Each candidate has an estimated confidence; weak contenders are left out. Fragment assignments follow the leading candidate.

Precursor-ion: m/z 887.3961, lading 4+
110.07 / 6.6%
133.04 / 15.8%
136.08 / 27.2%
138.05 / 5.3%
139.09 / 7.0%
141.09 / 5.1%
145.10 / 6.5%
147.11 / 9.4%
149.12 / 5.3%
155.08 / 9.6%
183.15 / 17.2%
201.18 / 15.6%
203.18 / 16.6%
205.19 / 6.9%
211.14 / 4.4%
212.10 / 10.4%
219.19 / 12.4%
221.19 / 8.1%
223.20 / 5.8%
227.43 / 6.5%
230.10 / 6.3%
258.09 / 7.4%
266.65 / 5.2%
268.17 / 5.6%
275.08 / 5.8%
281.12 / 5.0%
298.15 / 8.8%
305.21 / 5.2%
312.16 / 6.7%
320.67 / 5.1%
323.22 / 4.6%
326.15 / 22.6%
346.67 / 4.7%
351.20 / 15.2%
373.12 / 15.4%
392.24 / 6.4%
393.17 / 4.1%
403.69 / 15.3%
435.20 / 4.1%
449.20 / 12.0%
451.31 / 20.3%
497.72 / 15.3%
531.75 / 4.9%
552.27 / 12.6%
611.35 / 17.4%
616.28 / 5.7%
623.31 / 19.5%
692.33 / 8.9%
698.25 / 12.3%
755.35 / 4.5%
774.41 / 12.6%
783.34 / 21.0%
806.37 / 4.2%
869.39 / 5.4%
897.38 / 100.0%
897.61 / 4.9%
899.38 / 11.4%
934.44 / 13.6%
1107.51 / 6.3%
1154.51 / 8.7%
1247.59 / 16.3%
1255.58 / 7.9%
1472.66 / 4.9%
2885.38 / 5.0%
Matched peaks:
- y1, 451.31
- y2, 611.35
- y3, 774.41
- y4, 934.44
- y6, 1154.51
- y7, 1255.58
- b1, 392.24
- b2, 552.27
- b3, 623.31
- b4, 783.34
- b5, 897.38
- b7, 1107.51
- b9-H2O, 1247.59
- a4, 755.35
- a5, 869.39
- int(PG), 155.08
- int(PL-CO), 183.15
- int(PL), 211.14
- int(NP), 212.10
- int(PC[Carbamidomethyl]-CO), 230.10
- int(PC[Carbamidomethyl]), 258.09
- int(PLG), 268.17
- int(C[Carbamidomethyl]N), 275.08
- int(PGGN), 326.15
- int(PC[Carbamidomethyl]D), 373.12
- immonium C(cam), 133.04
- immonium Y, 136.08
- tag ion, 305.21
Top candidate: [iTRAQ8plex]-SC[Carbamidomethyl]AC[Carbamidomethyl]NPLGTIPGGNPC[Carbamidomethyl]DSETGYC[Carbamidomethyl]YC[Carbamidomethyl]K[iTRAQ8plex] (highly likely, 90%)
Mass error: -1.4 ppm; Explained intensity: 60%; Bonds covered: 12 of 25; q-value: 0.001; Residues whose order the peaks leave open: P6-L7, G8-E19, G21-Y22

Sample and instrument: The sample comes from Capra hircus. Experimental condition: strain: Anhui white goat; material: ovary; itraq mix: prepubertal and pubertal ovaries. Proteins were digested with trypsin. The peptides were measured on Q Exactive HF.